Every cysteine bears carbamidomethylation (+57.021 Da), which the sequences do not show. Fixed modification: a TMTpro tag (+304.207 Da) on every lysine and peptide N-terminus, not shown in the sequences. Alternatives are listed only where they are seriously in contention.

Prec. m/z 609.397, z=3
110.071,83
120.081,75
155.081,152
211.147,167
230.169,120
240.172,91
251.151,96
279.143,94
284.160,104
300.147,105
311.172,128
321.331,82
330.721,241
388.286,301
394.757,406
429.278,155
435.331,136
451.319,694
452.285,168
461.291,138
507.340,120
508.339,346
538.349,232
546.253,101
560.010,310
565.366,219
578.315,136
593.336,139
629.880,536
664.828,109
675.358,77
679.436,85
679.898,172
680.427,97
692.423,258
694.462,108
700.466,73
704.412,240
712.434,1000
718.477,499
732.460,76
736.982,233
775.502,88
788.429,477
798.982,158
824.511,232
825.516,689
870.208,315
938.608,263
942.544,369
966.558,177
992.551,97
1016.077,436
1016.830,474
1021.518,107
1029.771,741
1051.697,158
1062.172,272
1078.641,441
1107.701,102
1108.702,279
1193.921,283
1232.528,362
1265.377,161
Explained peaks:
  712.434 b3
  451.319 y1
  825.516 b4
  718.477 y4
  508.339 y2
  1108.702 b7
  938.608 b5
  565.366 b2
  452.285 b1
  1051.697 b6
  775.502 y5
  679.436 y10-NH3^2+
  120.081 immonium F
  700.466 y4-H2O
First choice: FLFILLGPLGK (0.99)
Mods: only the fixed ones
Monoisotopic mass: 1825.1727 Da
Matched intensity: 30%
Bond coverage: 9 of 10
Protein match: Sodium-driven chloride bicarbonate exchanger (SLC4A10, Q6U841)
Location: 370-380
Organism: Homo sapiens
Neutral mass: 1825.169 Da

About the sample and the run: Origin (species): Homo sapiens. Experimental condition: run type: fraction series; material: spinal cord tissue; extract: high-pH reversed-phase peptide fraction; fraction: 86. The proteins had been digested by trypsin. Instrument: Orbitrap Astral; fragmentation: HCD.